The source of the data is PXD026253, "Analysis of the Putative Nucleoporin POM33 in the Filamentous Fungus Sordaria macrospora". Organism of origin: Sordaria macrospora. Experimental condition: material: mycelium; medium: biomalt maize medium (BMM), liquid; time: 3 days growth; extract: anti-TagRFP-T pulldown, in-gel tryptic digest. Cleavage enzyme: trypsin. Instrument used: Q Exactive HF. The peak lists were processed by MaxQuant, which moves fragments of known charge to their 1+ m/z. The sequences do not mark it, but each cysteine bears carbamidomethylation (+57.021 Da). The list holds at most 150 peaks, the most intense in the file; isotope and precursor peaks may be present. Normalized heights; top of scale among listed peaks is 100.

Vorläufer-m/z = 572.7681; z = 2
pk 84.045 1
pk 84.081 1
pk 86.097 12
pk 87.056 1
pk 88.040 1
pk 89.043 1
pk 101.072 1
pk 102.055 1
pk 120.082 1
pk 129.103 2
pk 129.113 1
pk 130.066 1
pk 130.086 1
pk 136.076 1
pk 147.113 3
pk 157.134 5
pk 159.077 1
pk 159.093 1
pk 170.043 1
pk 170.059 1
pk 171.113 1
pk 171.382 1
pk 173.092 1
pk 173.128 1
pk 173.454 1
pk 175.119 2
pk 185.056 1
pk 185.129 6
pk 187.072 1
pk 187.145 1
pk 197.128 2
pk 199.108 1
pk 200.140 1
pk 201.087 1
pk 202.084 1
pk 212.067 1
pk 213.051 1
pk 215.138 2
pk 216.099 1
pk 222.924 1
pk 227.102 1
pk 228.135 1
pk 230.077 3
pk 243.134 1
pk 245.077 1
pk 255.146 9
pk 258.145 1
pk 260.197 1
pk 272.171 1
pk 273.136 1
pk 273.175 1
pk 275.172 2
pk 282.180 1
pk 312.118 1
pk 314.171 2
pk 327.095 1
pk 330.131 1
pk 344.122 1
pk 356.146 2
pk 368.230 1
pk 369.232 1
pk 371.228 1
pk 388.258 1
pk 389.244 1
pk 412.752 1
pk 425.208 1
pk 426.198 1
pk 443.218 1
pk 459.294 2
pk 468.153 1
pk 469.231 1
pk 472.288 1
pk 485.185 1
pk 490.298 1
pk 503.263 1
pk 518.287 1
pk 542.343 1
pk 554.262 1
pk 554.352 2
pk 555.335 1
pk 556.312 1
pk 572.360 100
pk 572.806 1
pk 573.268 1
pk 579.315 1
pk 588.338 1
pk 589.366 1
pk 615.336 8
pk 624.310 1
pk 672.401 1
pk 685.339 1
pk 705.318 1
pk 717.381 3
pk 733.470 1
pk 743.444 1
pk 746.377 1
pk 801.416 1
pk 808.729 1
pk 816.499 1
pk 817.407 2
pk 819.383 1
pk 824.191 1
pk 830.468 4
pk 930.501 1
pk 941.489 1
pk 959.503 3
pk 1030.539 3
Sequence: DNNWPEELK, very high, 99%
PTMs: none | Molecular formula: C50H73N13O18 | Calculated mass: 1143.5197 Da | Precursor mass error: +1.7 ppm | Cleavages seen: 7 of 8 | Protein match: Aconitate hydratase, mitochondrial (SMACR_03518, A0A8S9A201) | Residues: 374-382 | Neutral mass: 1143.522 Da
Labelled peaks:
* 84.045 = imm E-H2O
* 84.081 = imm K-NH3
* 86.097 = imm L/I
* 87.056 = imm N
* 88.040 = a1
* 102.055 = imm E
* 129.103 = y1-H2O
* 130.086 = y1-NH3
* 147.113 = y1
* 159.093 = imm W
* 202.084 = a2
* 212.067 = b2-H2O
* 213.051 = b2-NH3
* 230.077 = b2
* 260.197 = y2
* 327.095 = b3-NH3
* 344.122 = b3
* 356.146 = int. PEE
* 371.228 = y3-H2O
* 389.244 = y3
* 469.231 = int. PEEL
* 518.287 = y4
* 615.336 = y5
* 801.416 = y6